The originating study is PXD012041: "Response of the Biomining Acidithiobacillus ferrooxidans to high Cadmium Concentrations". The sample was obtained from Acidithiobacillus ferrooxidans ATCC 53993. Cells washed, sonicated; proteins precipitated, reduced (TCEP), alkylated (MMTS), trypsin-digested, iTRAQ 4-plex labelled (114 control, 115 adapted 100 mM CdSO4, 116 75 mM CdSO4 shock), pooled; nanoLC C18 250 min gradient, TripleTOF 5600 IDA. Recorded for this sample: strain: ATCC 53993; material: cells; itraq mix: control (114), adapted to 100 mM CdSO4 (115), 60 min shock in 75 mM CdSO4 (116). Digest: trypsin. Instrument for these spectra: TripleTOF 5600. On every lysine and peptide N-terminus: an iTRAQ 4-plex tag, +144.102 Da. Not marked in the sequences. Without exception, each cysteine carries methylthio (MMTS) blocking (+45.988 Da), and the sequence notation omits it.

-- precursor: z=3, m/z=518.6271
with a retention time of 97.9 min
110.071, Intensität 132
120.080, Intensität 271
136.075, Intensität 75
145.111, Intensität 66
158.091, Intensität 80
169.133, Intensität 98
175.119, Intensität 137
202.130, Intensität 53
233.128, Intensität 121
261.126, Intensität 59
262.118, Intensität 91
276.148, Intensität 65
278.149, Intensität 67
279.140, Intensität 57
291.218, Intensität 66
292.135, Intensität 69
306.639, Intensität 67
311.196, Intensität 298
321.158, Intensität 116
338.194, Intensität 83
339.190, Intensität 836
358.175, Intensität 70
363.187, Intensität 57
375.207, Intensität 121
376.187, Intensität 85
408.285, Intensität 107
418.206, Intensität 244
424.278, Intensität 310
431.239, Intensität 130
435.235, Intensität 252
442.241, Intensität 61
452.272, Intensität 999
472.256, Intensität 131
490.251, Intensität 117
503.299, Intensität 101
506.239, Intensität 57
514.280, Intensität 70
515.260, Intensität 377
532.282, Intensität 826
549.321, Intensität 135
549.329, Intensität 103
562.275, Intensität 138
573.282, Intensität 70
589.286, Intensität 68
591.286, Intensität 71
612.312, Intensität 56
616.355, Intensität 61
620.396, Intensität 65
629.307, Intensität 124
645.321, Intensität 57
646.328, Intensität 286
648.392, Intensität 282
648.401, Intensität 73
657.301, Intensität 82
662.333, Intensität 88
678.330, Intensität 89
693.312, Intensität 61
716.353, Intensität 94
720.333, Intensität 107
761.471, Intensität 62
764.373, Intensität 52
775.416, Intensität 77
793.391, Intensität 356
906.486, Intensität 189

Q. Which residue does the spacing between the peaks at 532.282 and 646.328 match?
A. The spacing comes out at 114.046. That corresponds to asparagine (N), residue mass 114.043.

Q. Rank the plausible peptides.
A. GHLPVIFNPPYR (confidence 99%)

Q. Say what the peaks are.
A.
y(1) 175.12
y(3) 435.24
y(4) 532.28
y(5) 646.33
y(6) 793.39
y(7) 906.49
b(1) 202.13
b(2) 339.19
b(3) 452.27
b(4) 549.33
b(5) 648.39
b(6) 761.47
y(1)-17 158.09
y(2)-17 321.16
y(3)-17 418.21
y(4)-17 515.26
y(5)-17 629.31
a(2) 311.20
a(3) 424.28
a(5) 620.40
internal-FN 262.12
internal-PPY 358.18
internal-IFNP 472.26
immonium H 110.07
immonium F 120.08
immonium Y 136.08
tag ion 145.11

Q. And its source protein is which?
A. Probable inorganic carbon transporter subunit DabA (dabA, B5ERS0), residues 378 to 389.

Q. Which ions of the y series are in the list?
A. y1, y3, y4, y5, y6 and y7.

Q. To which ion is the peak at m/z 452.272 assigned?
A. You are looking at b(3) at m/z 452.272, which corresponds to the first 3 residues (GHL), charge 1+.

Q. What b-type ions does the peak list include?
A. b1, b2, b3, b4, b5 and b6.